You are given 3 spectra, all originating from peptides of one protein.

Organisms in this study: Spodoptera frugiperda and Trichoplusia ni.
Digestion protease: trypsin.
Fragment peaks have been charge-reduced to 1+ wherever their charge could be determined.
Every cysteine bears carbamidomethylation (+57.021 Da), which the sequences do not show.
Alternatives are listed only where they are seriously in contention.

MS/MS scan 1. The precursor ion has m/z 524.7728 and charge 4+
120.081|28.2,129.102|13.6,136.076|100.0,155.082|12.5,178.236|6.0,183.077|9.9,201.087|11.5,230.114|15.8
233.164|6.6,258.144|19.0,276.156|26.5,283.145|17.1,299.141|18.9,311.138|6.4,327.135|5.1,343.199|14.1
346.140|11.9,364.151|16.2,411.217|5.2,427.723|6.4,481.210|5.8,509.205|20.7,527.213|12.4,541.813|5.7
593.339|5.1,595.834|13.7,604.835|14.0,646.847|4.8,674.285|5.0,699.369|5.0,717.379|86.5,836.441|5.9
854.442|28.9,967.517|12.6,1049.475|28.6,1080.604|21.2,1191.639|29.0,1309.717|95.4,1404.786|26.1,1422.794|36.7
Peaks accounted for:
* 276.156 = y2 +EK
* 717.379 = y6
* 854.442 = y7 +H
* 427.723 = y7++
* 967.517 = y8 +L
* 1080.604 = y9 +L
* 604.835 = y10++ +Q
* 1309.717 = y11 +T
* 1422.794 = y12 +L
* 201.087 = b2 +EA
* 364.151 = b3 +Y
* 527.213 = b4 +Y
* 674.285 = b5 +F
* 129.102 = y1-H2O
* 258.144 = y2-H2O
* 699.369 = y6-H2O
* 1191.639 = y10-NH3
* 595.834 = y10-H2O++
* 646.847 = y11-NH3++
* 1404.786 = y12-H2O
* 183.077 = b2-H2O
* 346.140 = b3-H2O
* 509.205 = b4-H2O
* 230.114 = int TQ
* 283.145 = int YF-CO
* 299.141 = int YY-CO
* 311.138 = int YF
* 327.135 = int YY
* 343.199 = int LTQ
* 120.081 = imm(F)
* 136.076 = imm(Y)
Assignment: EAYYFLTQLLHPTKDEK
Confidence: high

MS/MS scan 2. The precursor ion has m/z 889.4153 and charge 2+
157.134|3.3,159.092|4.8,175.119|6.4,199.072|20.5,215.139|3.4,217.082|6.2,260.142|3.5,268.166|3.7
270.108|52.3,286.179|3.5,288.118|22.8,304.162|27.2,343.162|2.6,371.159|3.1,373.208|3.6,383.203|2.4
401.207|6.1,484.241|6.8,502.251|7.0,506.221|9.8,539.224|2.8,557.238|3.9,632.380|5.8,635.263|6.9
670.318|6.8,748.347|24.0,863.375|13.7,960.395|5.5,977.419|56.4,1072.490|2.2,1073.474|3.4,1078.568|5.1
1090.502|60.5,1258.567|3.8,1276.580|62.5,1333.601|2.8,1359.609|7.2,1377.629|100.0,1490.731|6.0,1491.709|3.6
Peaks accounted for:
* 175.119 = y1 +R
* 304.162 = y2 +E
* 506.221 = y4 +SD
* 635.263 = y5 +E
* 748.347 = y6 +L
* 863.375 = y7 +D
* 977.419 = y8 +N
* 1090.502 = y9 +L
* 1276.580 = y10 +W
* 1377.629 = y11 +T
* 217.082 = b2 +DT
* 288.118 = b3 +A
* 401.207 = b4 +I
* 502.251 = b5 +T
* 960.395 = y8-NH3
* 1072.490 = y9-H2O
* 1073.474 = y9-NH3
* 1258.567 = y10-H2O
* 1359.609 = y11-H2O
* 199.072 = b2-H2O
* 270.108 = b3-H2O
* 484.241 = b5-H2O
* 670.318 = b6-H2O
* 373.208 = a4
* 215.139 = int IT
* 268.166 = int TAI-H2O
* 286.179 = int TAI
* 343.162 = int LND
* 159.092 = imm(W)
Assignment: DTAITWLNDLESDER
Confidence: high

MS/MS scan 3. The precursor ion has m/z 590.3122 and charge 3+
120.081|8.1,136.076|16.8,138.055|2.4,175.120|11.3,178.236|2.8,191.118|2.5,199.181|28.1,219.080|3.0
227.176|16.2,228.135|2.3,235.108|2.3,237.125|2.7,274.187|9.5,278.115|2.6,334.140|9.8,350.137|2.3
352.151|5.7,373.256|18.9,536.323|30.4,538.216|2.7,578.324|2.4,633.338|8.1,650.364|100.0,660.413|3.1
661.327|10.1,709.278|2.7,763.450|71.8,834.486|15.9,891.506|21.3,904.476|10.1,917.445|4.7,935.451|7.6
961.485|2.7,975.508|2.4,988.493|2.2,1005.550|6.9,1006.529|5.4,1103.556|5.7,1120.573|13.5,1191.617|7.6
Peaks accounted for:
* 175.120 = y1 +R
* 274.187 = y2 +V
* 373.256 = y3 +V
* 536.323 = y4 +Y
* 650.364 = y5 +N
* 763.450 = y6 +I
* 834.486 = y7 +A
* 891.506 = y8 +G
* 1005.550 = y9 +N
* 1120.573 = y10 +D
* 1191.617 = y11 +A
* 227.176 = b2 +IL
* 578.324 = b5 +STY
* 935.451 = b9
* 633.338 = y5-NH3
* 1103.556 = y10-NH3
* 917.445 = b9-H2O
* 199.181 = a2
* 228.135 = int IN
* 235.108 = int YA
* 278.115 = int NY
* 334.140 = int STY-H2O
* 350.137 = int YAD
* 352.151 = int STY
* 136.076 = imm(Y)
Assignment: ILSTYADNGAINYVVR
Confidence: high

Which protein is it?
UDP-glucose:glycoprotein glucosyltransferase (LOC113492729, A0A7E5VCZ8, Trichoplusia ni).